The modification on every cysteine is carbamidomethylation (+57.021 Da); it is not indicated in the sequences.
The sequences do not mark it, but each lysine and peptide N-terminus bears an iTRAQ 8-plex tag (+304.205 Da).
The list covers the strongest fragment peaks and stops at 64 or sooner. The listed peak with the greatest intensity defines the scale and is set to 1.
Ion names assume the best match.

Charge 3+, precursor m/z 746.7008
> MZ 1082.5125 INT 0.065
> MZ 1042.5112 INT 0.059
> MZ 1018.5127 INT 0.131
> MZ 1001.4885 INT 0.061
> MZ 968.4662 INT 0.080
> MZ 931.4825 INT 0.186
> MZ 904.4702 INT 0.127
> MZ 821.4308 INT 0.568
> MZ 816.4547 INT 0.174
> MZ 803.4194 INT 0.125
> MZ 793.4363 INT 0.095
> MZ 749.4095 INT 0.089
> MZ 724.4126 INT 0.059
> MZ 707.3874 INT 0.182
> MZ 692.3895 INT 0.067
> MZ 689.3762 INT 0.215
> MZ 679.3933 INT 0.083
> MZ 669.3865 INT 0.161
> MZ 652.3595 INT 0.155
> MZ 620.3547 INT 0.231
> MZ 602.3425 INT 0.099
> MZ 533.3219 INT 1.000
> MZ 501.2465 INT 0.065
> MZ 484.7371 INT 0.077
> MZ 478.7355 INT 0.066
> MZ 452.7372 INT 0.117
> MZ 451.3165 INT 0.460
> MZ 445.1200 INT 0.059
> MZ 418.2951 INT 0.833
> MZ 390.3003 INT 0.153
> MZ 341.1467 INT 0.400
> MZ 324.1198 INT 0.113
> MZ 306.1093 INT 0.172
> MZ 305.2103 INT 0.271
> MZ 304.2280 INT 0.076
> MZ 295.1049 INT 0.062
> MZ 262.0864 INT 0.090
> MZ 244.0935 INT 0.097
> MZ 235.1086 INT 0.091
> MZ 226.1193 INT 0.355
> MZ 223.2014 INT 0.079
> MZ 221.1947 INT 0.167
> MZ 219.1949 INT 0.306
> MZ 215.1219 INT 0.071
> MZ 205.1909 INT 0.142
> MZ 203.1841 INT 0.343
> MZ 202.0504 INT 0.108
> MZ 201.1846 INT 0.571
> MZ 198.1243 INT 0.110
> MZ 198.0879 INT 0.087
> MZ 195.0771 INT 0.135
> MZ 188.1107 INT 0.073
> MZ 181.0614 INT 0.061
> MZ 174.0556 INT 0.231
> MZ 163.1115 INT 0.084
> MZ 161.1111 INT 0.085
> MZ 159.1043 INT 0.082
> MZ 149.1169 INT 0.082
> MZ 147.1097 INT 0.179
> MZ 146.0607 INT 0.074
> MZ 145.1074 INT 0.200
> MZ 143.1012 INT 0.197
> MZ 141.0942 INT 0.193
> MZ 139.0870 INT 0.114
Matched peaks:
* 198.1243 = int PQ-28
* 226.1193 = int PQ
* 244.0935 = int QD
* 262.0864 = int NM(ox)
* 305.2103 = tag ion
* 341.1467 = int PQD
* 390.3003 = a1
* 418.2951 = b1
* 451.3165 = y1
* 533.3219 = b2
* 602.3425 = b3-18
* 620.3547 = b3
* 652.3595 = y2-17
* 669.3865 = y2
* 679.3933 = a4
* 689.3762 = b4-18
* 707.3874 = b4
* 793.4363 = a5
* 803.4194 = b5-18
* 816.4547 = y3
* 821.4308 = b5
* 904.4702 = b6-64
* 931.4825 = y4
* 968.4662 = b6
* 1018.5127 = b7-64
* 1042.5112 = y5-17
* 1082.5125 = b7
Putative peptide: IDSSNM(ox)NPQDFW(diox)K
Assignment confidence: probable, 90%
Next best: none found
PTMs: oxidation on M6 and dioxidation on W12
Precursor error: -3.5 ppm
Backbone bonds with an ion: 11 of 12
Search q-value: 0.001
Protein: Phosphoinositide phospholipase C (Plcl2, F1M324)
Residues: 683-695

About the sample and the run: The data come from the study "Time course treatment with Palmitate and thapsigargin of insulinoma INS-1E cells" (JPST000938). The sample was prepared from Rattus rattus. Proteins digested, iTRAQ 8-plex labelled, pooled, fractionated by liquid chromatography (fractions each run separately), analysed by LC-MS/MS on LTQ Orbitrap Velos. The protease here was trypsin. Acquisition: HCD on LTQ Orbitrap Velos.